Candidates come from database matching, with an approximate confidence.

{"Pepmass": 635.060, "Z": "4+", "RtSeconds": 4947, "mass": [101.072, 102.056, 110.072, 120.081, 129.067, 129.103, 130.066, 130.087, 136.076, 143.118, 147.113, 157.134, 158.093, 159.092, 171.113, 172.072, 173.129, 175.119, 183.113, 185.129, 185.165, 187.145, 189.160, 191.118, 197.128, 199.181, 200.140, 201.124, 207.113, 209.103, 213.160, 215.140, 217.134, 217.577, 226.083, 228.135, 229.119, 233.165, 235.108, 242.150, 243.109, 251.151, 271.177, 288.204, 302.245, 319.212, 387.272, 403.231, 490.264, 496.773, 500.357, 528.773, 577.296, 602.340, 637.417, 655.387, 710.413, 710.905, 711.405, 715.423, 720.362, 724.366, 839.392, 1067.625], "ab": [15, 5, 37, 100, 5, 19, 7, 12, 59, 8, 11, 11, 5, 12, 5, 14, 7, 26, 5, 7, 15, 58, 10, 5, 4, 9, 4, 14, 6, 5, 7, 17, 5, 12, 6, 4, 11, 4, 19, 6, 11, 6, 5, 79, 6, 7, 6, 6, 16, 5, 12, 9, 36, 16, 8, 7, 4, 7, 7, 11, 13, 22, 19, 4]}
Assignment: NGADDLK[GG]AHPFFSAIDFSSDIR (90%)
Theoretical neutral mass: 2536.1983 Da | Matched intensity: 52% | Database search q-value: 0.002 | Species: Homo sapiens | Observed mass: 2536.211 Da
Identified fragments: 175.119 y1, 288.204 y2, 403.231 y3, 490.264 y4, 577.296 y5, 724.366 y6, 839.392 y7, 172.072 b2, 243.109 b3, 158.093 y1-NH3, 271.177 y2-NH3, 226.083 b3-NH3, 101.072 int(GA-CO), 129.067 int(GA), 157.134 int(AI-CO), 185.129 int(AI), 201.124 int(DL-CO), 207.113 int(FS-CO), 209.103 int(AH), 229.119 int(DL), 235.108 int(FS), 110.072 imm. H, 120.081 imm. F

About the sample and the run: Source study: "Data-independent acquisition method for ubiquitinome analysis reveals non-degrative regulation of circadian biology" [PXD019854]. The sample derives from Homo sapiens. Conditions of this sample: strain: U2OS; material: cells; treatment: MG132 (proteasome inhibitor); dose: 10 µM; time: 4 h; medium: DMEM with 10% fetal bovine serum; extract: diGly (K-ε-GG) antibody enrichment; fraction: pool P2. The protein sample was treated with trypsin for digestion. Fragment spectra were generated by HCD and measured on Q Exactive.